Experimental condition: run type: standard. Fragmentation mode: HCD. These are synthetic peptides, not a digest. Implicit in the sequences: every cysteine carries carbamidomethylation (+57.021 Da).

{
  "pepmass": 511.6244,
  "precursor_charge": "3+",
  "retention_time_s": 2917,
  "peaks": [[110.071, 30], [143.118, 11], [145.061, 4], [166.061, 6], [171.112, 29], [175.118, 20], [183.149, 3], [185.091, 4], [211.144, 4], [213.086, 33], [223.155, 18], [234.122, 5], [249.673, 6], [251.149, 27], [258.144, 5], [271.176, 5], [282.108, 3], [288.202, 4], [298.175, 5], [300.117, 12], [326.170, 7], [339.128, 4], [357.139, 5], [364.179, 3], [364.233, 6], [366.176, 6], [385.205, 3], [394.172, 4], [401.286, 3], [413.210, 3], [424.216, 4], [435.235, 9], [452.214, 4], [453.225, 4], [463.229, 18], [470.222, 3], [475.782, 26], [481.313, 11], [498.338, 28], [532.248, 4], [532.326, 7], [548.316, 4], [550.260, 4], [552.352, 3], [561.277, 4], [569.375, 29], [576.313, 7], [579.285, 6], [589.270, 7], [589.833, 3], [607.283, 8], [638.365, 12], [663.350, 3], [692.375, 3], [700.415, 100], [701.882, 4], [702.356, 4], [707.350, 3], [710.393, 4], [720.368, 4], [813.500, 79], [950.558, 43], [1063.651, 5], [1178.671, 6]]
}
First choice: LGSPDIHIMAPLIR 0.99
Modified residues: none
Elemental formula: C69H117N19O18S
Calculated mass: 1531.8545 Da
Precursor mass error: -2.0 ppm
Matched intensity: 89%
Bonds covered: 13 of 13
Neutral mass: 1531.851 Da
Interpreted peaks: 110.071 imm H, 143.118 a2, 145.061 GS internal, 171.112 b2, 175.118 y1, 183.149 PL-CO internal, 185.091 SP internal, 211.144 PL internal, 213.086 PD internal, 223.155 IH-CO internal, 249.673 y4++, 251.149 IH internal, 258.144 b3, 271.176 y2-NH3, 282.108 SPD-H2O internal, 288.202 y2, 300.117 SPD internal, 326.170 PDI internal, 357.139 GSPD internal, 364.233 IHI internal, 366.176 DIH internal, 401.286 y3, 452.214 b5-H2O, 453.225 HIMA internal, 463.229 PDIH internal, 470.222 b5, 475.782 y8++, 481.313 y4-NH3, 498.338 y4, 532.326 y9++, 552.352 y5-NH3, 569.375 y5, 576.313 PDIHI internal, 589.833 y10++, 638.365 y11++, 692.375 a7, 700.415 y6, 701.882 y13-NH3++, 702.356 b7-H2O, 707.350 PDIHIM internal, 710.393 y13++, 720.368 b7, 813.500 y7, 950.558 y8, 1063.651 y9, 1178.671 y10